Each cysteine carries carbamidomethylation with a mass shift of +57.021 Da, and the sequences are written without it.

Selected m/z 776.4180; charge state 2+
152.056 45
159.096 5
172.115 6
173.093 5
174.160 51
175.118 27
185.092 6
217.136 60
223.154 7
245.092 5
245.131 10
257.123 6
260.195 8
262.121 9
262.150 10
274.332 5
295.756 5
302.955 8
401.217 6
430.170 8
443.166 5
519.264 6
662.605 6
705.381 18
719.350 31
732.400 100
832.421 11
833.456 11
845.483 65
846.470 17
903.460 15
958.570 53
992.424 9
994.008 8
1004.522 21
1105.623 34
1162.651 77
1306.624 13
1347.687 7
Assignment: FNQGFLLSQQTIR
Probability: 99%
Other candidates: nothing close
PTMs: none
Chemical formula: C70H110N20O20
Calculated mass: 1550.8205 Da
Mass error: +0.6 ppm
Intensity explained: 48%
Backbone bonds with an ion: 7 of 12
Species: Caenorhabditis elegans
Observed mass: 1550.821 Da
Identified fragments: 732.400 y6; 1162.651 y10; 845.483 y7; 958.570 y8; 1105.623 y9; 175.118 y1; 262.121 b2; 430.170 b4-NH3; 257.123 int QQ; 245.092 b2-NH3

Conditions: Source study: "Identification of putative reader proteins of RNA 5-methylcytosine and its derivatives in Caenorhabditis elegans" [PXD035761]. The specimen is from Caenorhabditis elegans. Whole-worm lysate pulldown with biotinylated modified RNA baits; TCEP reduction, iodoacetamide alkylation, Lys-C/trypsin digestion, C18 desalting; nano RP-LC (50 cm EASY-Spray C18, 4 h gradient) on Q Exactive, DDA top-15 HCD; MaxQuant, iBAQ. The sample: material: whole worm lysate, RNA bait pulldown; time: gravid adult; medium: NGM plates with E. coli HB101. Protease for the digest: trypsin. Instrument used: Q Exactive. The peak lists were processed by MaxQuant, which moves fragments of known charge to their 1+ m/z.